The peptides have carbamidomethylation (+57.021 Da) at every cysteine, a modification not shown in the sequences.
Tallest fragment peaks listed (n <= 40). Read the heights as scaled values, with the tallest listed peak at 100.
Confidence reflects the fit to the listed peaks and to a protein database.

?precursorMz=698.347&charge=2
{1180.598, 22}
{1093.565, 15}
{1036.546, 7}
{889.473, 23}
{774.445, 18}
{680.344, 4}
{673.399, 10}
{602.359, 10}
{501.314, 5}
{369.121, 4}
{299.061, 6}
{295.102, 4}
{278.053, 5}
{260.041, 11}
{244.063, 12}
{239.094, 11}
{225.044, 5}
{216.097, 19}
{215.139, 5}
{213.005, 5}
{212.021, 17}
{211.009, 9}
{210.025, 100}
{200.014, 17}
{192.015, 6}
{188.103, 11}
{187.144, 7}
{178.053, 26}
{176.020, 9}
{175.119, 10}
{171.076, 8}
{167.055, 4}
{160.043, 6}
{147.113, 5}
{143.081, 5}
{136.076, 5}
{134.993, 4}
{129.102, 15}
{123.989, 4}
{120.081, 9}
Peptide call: NTSGFDTATINVR
Est. probability: 0.99
Alternative assignments: n/a
Calculated monoisotopic mass: 1394.6790 Da | Matched intensity: 33% | Cleavages seen: 9 of 12 | From protein: Bent, isoform F (bt, D1YSG0) | Order taken from the database: N1-T2, I10-V12
Interpreted peaks: y8 889.47, y11 1180.60, b2 216.10, y7 774.45, y10 1093.57, a2 188.10, y1 175.12, y6 673.40, y5 602.36, imm F 120.08, y9 1036.55, y4 501.31

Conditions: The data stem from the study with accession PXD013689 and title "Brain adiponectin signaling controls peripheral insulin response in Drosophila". Organism: Drosophila melanogaster. The sample: material: whole larvae lysate; extract: anti-Myc immunoprecipitation. Peptides were generated by digestion with trypsin. Data were collected on Q Exactive.